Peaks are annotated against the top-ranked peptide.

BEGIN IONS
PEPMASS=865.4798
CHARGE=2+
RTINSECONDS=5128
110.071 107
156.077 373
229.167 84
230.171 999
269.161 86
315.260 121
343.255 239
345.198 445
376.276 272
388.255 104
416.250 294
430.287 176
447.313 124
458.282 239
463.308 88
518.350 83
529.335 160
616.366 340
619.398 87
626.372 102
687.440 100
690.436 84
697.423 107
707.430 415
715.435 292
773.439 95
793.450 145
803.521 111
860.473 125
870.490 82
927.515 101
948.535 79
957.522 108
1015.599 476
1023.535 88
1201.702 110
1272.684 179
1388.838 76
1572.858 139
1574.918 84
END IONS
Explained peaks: y(1) +K[TMT6plex] at 376.276, y(2) +S at 463.308, y(4) +PF at 707.430, y(5) +Y at 870.490, y(6) +S at 957.522, y(9) +PAF at 1272.684, b(1) +[TMT6plex]-D at 345.198, b(2) +L at 458.282, b(4) +PA at 626.372, b(5) +F at 773.439, b(6) +S at 860.473, b(7) +Y at 1023.535, a(2) at 430.287, cleaved tag at 230.171
Matches: {"[TMT6plex]-DLPAFSYPFSK[TMT6plex]": "near certain, 99%"}
Chemical formula: C78[13C]8H126N14[15N]2O21; Theoretical neutral mass: 1728.9493 Da; Intensity explained: 45%; Cleavages seen: 8 of 10; Organism: Synechococcus elongatus; Observed mass: 1728.945 Da; Order not shown by the fragments: P3-A4, P8-F9

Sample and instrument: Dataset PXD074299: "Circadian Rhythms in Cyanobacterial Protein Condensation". The sample was prepared from Synechococcus elongatus PCC 7942 = FACHB-805. Sample conditions: strain: PCC 7942; time: dusk; extract: insoluble pellet fraction. The proteins underwent trypsin digestion. For these measurements the instrument was Orbitrap Fusion Lumos and fragmentation was done by HCD.